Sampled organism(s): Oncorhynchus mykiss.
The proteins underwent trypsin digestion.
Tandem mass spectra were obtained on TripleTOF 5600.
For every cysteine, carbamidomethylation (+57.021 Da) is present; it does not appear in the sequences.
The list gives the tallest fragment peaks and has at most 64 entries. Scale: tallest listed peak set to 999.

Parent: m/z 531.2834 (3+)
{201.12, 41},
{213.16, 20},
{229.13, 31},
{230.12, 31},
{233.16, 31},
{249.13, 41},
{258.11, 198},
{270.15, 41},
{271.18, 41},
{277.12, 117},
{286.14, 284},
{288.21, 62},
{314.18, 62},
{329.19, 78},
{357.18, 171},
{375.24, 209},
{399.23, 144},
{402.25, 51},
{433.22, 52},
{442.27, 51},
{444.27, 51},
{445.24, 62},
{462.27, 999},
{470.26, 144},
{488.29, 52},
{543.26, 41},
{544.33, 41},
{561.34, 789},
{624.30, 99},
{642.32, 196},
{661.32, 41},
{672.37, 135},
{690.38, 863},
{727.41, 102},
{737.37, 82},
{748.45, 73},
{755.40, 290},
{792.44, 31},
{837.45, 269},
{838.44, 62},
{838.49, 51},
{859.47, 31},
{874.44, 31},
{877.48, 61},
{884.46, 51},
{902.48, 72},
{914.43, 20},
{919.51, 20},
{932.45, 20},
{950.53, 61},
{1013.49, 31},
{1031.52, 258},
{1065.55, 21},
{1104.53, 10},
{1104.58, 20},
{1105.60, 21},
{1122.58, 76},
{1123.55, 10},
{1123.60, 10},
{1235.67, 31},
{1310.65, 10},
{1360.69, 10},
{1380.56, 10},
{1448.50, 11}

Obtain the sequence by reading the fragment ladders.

Precursor (3+) at m/z 531.2834: neutral mass 1590.828 Da.

Starting from water plus a proton (19.018), the y series reads from the C-terminus:
y2 288.21: +269.19 = possibly L/I + R
y3 375.24: +87.03 = S
y4 462.27: +87.03 = S
y5 561.34: +99.07 = V
y6 690.38: +129.04 = E
y7 837.45: +147.07 = F
y8 950.53: +113.08 = L/I
y9 1065.55: +115.02 = D
y10 1122.58: +57.03 = G
y11 1235.67: +113.09 = L/I
End of the y ladder to MH+: 356.17 = a gap, not read here

b ions in order from the N-terminus, measured from a proton (1.007):
b(n) 258.11: +257.10 = possibly A + W, or C(+57.02) + P, or E + Q
b(n) 357.18: +99.07 = V
b(n) 470.26: +113.08 = L/I
b(n) 642.32: +172.06 = possibly D + G
b(n) 755.40: +113.08 = L/I
b(n) 902.48: +147.08 = F
b(n) 1031.52: +129.04 = E

These steps get as far as <gap 257.10>VLGDLFEVSS<gap 269.19>, leaving the gaps open. L = Leu or Ile.

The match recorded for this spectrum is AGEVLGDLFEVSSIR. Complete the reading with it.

- AGE: calculated 257.101, observed 257.10
- IR: calculated 269.185, observed 269.19
Total: 1590.825 Da calculated, 1590.828 Da from the precursor.

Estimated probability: 0.99
Annotation:
213.16,int(VL)
258.11,b3
271.18,y2-NH3
286.14,int(GEV)
288.21,y2
357.18,b4
375.24,y3
399.23,int(GEVL)
442.27,a5
444.27,y4-H2O
445.24,y4-NH3
462.27,y4
470.26,b5
561.34,y5
624.30,b7-H2O
642.32,b7
672.37,y6-H2O
690.38,y6
737.37,b8-H2O
755.40,b8
837.45,y7
884.46,b9-H2O
902.48,b9
950.53,y8
1013.49,b10-H2O
1031.52,b10
1065.55,y9
1104.58,y10-H2O
1122.58,y10
1235.67,y11